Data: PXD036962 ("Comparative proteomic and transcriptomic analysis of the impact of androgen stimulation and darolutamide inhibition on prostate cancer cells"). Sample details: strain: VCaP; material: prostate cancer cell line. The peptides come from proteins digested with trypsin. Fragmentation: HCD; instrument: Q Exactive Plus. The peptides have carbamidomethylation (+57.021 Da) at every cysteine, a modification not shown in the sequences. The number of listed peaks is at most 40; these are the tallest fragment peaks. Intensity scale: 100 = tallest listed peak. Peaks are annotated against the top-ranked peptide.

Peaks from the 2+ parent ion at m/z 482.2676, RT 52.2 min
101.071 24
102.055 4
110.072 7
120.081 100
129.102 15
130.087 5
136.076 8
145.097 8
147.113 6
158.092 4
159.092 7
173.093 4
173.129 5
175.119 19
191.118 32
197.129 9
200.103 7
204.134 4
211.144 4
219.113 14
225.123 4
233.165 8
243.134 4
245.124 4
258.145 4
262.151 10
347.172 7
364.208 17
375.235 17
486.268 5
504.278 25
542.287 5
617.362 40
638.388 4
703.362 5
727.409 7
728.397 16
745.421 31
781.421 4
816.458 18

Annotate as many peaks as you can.
- y1 +R, 175.12
- y2 +S, 262.15
- y3 +L, 375.24
- y4 +E, 504.28
- y5 +L, 617.36
- y6 +Q, 745.42
- y7 +A, 816.46
- b2 +FA, 219.11
- b3 +Q, 347.17
- y1-NH3, 158.09
- y2-NH3, 245.12
- y4-H2O, 486.27
- y6-H2O, 727.41
- y6-NH3, 728.40
- y6-H2O 2+, 364.21
- a2, 191.12
- internal AQ, 200.10
- internal LE-H2O, 225.12
- internal LE, 243.13
- imm Q, 101.07
- imm E, 102.06
- imm F, 120.08

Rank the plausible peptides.
1) FAQLELSR, high, 99%

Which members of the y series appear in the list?
y1, y2, y3, y4, y5, y6 and y7.